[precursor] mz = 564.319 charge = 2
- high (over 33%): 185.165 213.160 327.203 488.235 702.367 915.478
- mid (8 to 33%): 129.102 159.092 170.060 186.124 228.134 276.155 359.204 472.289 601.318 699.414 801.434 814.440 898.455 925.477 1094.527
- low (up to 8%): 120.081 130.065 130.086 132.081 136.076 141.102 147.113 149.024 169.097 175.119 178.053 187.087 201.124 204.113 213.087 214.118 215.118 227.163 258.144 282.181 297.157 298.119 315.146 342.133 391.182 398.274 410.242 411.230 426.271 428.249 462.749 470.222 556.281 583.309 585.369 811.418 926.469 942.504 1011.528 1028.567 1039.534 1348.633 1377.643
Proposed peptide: VINVTLPDEK
Probability correct: 0.99
Chemical formula: C50H86N12O17; Bonds covered: 9 of 9; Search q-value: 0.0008; Protein match: ATP-dependent RNA helicase DDX1 (DDX1, Q92499); Protein's organism: Homo sapiens; Neutral mass: 1126.623 Da; Cleavage: one end was not made by the enzyme; Residues the ladder does not order: none
Fragment annotation: 129.102 = y1-18, 130.086 = y1-17, 147.113 = y1, 185.165 = a2, 186.124 = internal NV-28, 201.124 = internal VT, 213.087 = internal PD, 213.160 = b2, 214.118 = internal NV, 228.134 = internal IN, 258.144 = y2-18, 276.155 = y2, 327.203 = b3, 391.182 = y3, 398.274 = a4, 426.271 = b4, 428.249 = internal INVT, 470.222 = y4-18, 488.235 = y4, 583.309 = y5-18, 601.318 = y5, 702.367 = y6, 801.434 = y7, 898.455 = y8-17, 915.478 = y8, 1011.528 = y9-17, 1028.567 = y9

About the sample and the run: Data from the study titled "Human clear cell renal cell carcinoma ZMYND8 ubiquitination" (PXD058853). The sample analysed here came from Homo sapiens. For digestion, trypsin was used. Spectrometer: LTQ Orbitrap Elite. These are deconvoluted peaks, so an ion of higher charge, the precursor included, can appear at its 1+ m/z.